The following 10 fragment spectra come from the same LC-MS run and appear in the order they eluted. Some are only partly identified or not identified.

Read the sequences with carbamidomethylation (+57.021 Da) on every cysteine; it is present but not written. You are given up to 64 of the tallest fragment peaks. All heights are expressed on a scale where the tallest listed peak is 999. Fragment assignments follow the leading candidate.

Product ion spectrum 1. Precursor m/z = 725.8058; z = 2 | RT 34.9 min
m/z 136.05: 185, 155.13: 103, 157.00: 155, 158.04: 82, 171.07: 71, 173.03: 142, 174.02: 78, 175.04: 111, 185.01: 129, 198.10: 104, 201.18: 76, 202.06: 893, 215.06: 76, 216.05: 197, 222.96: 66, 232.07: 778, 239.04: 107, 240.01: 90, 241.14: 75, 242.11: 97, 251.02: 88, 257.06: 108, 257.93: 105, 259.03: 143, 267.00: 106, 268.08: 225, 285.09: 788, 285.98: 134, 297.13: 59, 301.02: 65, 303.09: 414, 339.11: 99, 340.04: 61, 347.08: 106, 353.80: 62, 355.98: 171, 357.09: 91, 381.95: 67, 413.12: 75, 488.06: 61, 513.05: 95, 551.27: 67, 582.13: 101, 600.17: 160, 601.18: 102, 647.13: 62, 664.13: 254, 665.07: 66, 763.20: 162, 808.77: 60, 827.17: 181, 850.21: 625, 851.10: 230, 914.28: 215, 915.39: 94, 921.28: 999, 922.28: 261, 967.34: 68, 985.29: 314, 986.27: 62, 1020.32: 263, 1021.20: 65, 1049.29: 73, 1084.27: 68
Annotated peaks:
136.05 Y immonium
157.00 y1-H2O
175.04 y1
185.01 b2-NH3
202.06 b2
215.06 y2-NH3
232.07 y2
285.09 b3-H2O
303.09 b3
347.08 y3
1049.29 y9
Top candidate: SNTVASYSM(+15.99)M(+15.99)DGR
Probability correct: 99%
Calculated monoisotopic mass: 1449.5864 Da

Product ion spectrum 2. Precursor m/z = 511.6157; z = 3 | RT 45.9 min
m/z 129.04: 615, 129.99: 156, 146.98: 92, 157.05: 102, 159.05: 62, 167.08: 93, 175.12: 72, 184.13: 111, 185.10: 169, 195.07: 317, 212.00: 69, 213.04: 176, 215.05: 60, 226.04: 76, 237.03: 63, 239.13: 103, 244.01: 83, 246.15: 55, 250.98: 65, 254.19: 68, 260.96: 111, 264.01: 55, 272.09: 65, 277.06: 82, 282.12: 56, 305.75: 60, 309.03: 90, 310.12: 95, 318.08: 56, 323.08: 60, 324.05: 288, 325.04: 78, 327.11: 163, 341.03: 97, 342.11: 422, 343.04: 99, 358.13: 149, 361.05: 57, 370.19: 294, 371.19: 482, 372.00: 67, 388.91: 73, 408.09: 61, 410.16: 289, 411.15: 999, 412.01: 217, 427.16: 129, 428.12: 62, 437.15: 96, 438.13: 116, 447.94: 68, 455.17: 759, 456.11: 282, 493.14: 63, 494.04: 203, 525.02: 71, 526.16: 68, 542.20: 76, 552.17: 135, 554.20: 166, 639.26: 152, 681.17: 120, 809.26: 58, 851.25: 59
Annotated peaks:
129.04 y1-H2O
146.98 y1
167.08 a2
195.07 b2
244.01 y2-NH3
260.96 y2
324.05 b3-H2O
327.11 y9³⁺
342.11 b3
358.13 y3
427.16 a4
437.15 b4-H2O or y4-H2O
438.13 y4-NH3 or b4-NH3
455.17 y4 or b4
542.20 y5
554.20 b5
639.26 y6
851.25 y8
Top candidate: HGFIVKPDPSPPNK
Probability correct: 99%
Calculated monoisotopic mass: 1531.8147 Da

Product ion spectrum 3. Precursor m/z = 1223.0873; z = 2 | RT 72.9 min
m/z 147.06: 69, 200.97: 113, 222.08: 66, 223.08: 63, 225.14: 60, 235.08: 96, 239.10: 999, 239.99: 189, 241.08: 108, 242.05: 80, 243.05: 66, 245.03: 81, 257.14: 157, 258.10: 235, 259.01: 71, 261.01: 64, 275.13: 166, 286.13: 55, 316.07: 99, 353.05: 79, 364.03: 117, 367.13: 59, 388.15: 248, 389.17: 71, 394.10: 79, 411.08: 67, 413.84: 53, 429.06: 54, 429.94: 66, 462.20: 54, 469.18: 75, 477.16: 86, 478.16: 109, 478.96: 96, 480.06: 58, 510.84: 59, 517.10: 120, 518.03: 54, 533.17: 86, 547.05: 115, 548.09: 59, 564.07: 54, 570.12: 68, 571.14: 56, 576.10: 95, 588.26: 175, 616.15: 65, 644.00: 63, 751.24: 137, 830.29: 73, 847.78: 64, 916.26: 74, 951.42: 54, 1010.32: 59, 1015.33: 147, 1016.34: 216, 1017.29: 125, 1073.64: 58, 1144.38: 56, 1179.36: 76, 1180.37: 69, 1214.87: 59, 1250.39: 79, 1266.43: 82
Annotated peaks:
147.06 y1
257.14 y2-H2O
258.10 y2-NH3
275.13 y2
316.07 b3-H2O
388.15 y3
389.17 y3 isotope
478.16 b5
517.10 y4
518.03 y4 isotope
588.26 y5
751.24 y6
951.42 y8
1010.32 b10
1179.36 y10
1180.37 y10 isotope
1266.43 b12
Top candidate: LGYSGNSTDDKQIDEAYAELQK
Probability correct: 99%
Calculated monoisotopic mass: 2444.1343 Da

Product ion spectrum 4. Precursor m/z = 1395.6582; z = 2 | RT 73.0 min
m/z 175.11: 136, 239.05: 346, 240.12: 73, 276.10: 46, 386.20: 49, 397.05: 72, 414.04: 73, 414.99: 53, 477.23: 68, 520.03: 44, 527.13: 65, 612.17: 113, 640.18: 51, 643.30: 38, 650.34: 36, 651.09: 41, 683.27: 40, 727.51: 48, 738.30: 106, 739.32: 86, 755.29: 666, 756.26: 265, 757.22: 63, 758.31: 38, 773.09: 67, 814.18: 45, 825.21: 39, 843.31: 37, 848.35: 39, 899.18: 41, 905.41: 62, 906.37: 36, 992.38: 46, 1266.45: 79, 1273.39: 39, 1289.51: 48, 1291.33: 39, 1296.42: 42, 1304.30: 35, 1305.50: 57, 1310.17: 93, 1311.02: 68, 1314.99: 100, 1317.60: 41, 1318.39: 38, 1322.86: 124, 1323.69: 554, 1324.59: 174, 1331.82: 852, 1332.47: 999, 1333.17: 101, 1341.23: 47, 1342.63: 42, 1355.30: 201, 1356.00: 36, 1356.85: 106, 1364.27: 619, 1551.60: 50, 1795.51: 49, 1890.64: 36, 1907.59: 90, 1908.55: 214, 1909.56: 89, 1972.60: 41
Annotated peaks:
175.11 y1
276.10 y2
386.20 a3
397.05 b3-NH3
414.04 b3
520.03 y4-NH3
527.13 b4
612.17 a5
640.18 b5
650.34 y5
727.51 a6
738.30 b6-NH3
755.29 b6
756.26 b6 isotope
825.21 b7-NH3
848.35 y7
1289.51 b11
1317.60 y23²⁺
1795.51 b16
Top candidate: RQEIIDSM(+15.99)GENNGFTSM(+15.99)VVLCTTR
Probability correct: 90%
Calculated monoisotopic mass: 2789.2783 Da

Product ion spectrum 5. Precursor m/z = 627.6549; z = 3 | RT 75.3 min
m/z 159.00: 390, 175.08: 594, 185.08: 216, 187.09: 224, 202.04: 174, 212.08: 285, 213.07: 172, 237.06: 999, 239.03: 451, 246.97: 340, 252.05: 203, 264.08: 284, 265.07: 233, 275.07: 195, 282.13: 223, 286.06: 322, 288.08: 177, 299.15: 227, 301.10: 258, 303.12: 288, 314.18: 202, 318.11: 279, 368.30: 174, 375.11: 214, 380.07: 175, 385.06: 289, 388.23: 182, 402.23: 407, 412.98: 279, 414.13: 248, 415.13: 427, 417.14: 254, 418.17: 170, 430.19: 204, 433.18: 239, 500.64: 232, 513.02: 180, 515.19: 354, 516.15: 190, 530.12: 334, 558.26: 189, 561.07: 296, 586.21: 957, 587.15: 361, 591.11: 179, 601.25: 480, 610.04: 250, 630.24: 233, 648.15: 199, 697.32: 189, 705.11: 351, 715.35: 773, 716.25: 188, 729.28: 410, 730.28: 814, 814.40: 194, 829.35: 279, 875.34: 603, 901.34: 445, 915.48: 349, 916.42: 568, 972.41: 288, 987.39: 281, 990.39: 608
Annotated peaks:
175.08 y1
264.08 a2
275.07 b2-NH3
303.12 y2
402.23 y3
515.19 y4
586.21 y5
587.15 y5 isotope
648.15 b12²⁺ or b6-H2O
697.32 y6-H2O
715.35 y6
915.48 y8
Top candidate: QYGTESQTASIEALVQR
Probability correct: 99%
Calculated monoisotopic mass: 1879.9276 Da

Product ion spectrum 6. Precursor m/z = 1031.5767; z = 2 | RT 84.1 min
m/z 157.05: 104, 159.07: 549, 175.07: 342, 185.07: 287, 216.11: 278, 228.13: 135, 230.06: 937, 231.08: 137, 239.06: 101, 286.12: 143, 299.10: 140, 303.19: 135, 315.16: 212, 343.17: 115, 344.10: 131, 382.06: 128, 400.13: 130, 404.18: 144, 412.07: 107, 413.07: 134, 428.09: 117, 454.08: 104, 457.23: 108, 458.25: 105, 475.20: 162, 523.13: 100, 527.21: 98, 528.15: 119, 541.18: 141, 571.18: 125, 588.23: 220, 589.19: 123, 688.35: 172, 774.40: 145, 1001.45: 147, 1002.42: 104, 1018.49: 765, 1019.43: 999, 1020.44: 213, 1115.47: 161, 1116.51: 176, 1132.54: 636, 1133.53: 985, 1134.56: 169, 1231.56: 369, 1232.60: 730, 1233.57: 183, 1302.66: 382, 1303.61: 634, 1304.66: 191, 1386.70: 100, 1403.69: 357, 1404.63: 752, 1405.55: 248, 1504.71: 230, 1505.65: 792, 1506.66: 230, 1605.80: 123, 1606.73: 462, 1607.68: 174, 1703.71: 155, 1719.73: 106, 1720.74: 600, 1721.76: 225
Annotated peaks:
157.05 y1-H2O
159.07 b2
175.07 y1
230.06 b3
286.12 y2-NH3
303.19 y2
315.16 a4
343.17 b4
404.18 y3
457.23 b5 or y4-H2O
475.20 y4
541.18 b6-NH3
571.18 y5-NH3
588.23 y5
774.40 y7
1001.45 y9-NH3
1002.42 y9-NH3 isotope
1018.49 y9
1115.47 y10-NH3
1132.54 y10
1231.56 y11
1302.66 y12
1386.70 y13-NH3
1403.69 y13
1504.71 y14
1605.80 y15
1719.73 y16
Top candidate: TGAINTTTAVNPFSVLATKR
Probability correct: 99%
Calculated monoisotopic mass: 2061.1219 Da

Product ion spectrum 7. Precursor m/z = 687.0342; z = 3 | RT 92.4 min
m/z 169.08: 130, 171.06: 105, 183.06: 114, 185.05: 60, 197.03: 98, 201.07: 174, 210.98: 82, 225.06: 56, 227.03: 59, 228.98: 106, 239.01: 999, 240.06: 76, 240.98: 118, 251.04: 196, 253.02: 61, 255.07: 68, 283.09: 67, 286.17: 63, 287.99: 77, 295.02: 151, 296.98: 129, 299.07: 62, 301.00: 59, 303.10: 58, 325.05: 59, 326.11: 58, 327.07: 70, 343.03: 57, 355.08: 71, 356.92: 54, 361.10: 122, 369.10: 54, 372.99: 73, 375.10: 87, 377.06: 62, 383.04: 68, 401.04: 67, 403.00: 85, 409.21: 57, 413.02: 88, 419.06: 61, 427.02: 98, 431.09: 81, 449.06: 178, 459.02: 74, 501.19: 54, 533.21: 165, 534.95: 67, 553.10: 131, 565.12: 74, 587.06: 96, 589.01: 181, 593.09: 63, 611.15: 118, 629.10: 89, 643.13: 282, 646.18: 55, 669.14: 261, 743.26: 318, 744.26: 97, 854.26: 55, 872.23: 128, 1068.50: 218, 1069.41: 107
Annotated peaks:
201.07 a2
210.98 b2-H2O
228.98 b2
239.01 y4²⁺
343.03 y3-H2O
361.10 y3
431.09 b4-H2O
449.06 b4
533.21 y5
646.18 y6
743.26 y7
744.26 y7 isotope
854.26 y8-H2O
872.23 y8
1068.50 y10
1069.41 y10 isotope
Top candidate: DLGYTGVSVVPVEPIGDSVR
Probability correct: 99%
Calculated monoisotopic mass: 2058.0633 Da

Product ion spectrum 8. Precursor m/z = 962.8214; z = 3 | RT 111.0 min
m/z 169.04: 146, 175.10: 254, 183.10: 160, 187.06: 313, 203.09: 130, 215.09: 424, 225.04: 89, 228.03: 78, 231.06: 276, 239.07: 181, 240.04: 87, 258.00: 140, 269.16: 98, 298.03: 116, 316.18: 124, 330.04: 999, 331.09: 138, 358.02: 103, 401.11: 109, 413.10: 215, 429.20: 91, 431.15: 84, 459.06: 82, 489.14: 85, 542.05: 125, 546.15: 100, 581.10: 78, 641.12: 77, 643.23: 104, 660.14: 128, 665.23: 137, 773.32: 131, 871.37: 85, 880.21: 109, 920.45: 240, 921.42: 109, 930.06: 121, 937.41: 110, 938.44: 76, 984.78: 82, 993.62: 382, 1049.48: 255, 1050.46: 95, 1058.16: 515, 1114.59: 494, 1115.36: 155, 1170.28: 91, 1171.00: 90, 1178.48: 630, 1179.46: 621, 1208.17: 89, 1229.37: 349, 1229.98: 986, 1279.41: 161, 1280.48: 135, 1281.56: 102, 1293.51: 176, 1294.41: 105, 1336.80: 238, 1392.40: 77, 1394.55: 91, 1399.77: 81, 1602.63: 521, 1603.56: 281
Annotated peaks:
175.10 y1
187.06 a2
215.09 b2
330.04 b3
401.11 a4
429.20 b4
489.14 y3
546.15 y4
641.12 b6-H2O
643.23 y5-NH3 or b11²⁺
660.14 y5
773.32 y6
880.21 y14²⁺
920.45 y7
921.42 y7 isotope
993.62 y16²⁺
1049.48 y8
1050.46 y8 isotope
1058.16 y17²⁺
1114.59 y18²⁺
1171.00 b20²⁺
1178.48 y9
1229.98 y20²⁺
1279.41 y21²⁺
1293.51 y10
1294.41 y10 isotope
1336.80 y22²⁺
1394.55 y23²⁺
1602.63 y13
1603.56 y13 isotope
Top candidate: VDDVTEIEQVRPLVDEEFINGWQR
Probability correct: 99%
Calculated monoisotopic mass: 2885.4196 Da

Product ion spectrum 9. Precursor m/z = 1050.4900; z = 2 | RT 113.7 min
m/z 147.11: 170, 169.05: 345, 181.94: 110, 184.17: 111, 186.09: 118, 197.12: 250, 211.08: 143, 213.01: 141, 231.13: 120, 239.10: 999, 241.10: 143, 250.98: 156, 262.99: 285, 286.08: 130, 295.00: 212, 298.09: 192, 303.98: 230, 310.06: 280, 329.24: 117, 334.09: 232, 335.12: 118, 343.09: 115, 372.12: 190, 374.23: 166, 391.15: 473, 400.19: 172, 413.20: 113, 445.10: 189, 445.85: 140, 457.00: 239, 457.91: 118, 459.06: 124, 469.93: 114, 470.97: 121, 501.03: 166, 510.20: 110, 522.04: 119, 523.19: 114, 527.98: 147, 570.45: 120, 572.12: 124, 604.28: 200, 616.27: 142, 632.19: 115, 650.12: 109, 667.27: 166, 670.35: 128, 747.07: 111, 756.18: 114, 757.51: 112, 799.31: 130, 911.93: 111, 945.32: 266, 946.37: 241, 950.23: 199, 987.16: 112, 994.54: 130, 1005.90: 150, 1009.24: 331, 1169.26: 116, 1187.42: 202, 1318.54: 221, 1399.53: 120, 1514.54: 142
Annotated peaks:
147.11 y1
262.99 b2
334.09 b3
391.15 b4
400.19 y4-H2O
522.04 b5
799.31 y7
1009.24 y9
Top candidate: DM(+15.99)AGMPVMELPLSFM(+15.99)EAAK
Probability correct: 80%
Not ruled out: DM(+15.99)AGMPVM(+15.99)ELPLSFMEAAK, probability 10%

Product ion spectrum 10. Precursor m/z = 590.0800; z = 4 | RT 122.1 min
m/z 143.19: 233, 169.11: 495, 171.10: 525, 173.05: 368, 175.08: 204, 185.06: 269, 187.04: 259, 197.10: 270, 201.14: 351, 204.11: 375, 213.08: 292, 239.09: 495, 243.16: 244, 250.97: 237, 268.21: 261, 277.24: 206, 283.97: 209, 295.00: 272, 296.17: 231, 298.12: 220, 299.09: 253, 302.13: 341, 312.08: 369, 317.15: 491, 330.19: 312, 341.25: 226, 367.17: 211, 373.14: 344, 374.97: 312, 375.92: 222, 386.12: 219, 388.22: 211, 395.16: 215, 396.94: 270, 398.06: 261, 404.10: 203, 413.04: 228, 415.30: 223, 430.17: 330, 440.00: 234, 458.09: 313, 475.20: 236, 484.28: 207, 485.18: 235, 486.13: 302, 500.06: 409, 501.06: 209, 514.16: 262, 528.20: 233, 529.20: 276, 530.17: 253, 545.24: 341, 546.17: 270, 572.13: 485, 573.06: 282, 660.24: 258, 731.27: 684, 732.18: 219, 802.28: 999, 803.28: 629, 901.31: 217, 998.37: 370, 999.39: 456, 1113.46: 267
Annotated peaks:
171.10 b2
187.04 y2-NH3
204.11 y2
299.09 y3-H2O
317.15 y3
430.17 y4
528.20 y5-NH3
529.20 b6
545.24 y5
572.13 b12²⁺
660.24 y6
731.27 y7
732.18 y7 isotope
802.28 y8
803.28 y8 isotope
901.31 y9
998.37 y10
1113.46 y11
Top candidate: VASSALSTLTVLTDPVAADDLLGK
Probability correct: 99%
Calculated monoisotopic mass: 2356.2737 Da

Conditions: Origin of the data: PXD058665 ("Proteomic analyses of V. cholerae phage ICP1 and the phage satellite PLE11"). Species listed for the study: Vibrio cholerae O1 biovar El Tor str. N16961 and Vibrio phage ICP1_2006_E. The sample: strain: ICP1_2006_Dha_E deltaCRISPR deltacas2-3; material: purified ICP1 virions; genotype: PLE-negative host; treatment: infection with ICP1_2006_Dha_E deltaCRISPR deltacas2-3 at MOI 2.5. Proteins were proteolysed with trypsin. Recorded with HCD fragmentation (instrument: Orbitrap Fusion Lumos). Fragment masses are of low resolution, good to about 0.5 m/z.